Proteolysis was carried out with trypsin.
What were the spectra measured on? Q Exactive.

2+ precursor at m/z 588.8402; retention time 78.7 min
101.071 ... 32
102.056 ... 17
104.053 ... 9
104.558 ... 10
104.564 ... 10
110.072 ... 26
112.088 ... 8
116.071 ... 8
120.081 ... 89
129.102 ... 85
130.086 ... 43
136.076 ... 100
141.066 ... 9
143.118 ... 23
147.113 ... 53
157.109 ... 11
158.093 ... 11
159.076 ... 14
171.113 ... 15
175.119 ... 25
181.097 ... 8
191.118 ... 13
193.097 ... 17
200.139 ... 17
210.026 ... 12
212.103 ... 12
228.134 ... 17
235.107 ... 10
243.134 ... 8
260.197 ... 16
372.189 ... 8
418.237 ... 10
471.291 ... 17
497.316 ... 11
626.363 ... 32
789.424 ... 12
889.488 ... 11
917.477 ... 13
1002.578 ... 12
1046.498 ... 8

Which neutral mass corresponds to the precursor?
Neutral mass = 2 × (m/z − 1.00728) = 1175.666 Da.

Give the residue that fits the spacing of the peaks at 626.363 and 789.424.
The residue matching the gap of 163.061 is tyrosine (Y), residue mass 163.063.

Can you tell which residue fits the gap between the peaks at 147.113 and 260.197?
The gap amounts to 113.084; the matching residue is leucine or isoleucine (L/I) at residue mass 113.084.

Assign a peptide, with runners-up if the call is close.
RQVLEYQLK
Match probability: 0.99

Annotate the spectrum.
136.08 immonium Y | 129.10 y1-H2O | 147.11 y1 | 130.09 y1-NH3 | 626.36 b5 | 101.07 immonium Q | 102.06 immonium E | 260.20 y2 | 917.48 b7 | 1002.58 y8-H2O | 789.42 b6 | 889.49 a7 | 497.32 b4 | 112.09 immonium R-NH3

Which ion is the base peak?
The ion observed at m/z 136.076 is immonium Y. It represents the immonium ion of tyrosine.

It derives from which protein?
2-oxoacid:ferredoxin/flavodoxin oxidoreductase, gamma subunit (L490_4275, A0ABR4RJK6), residues 354 to 362.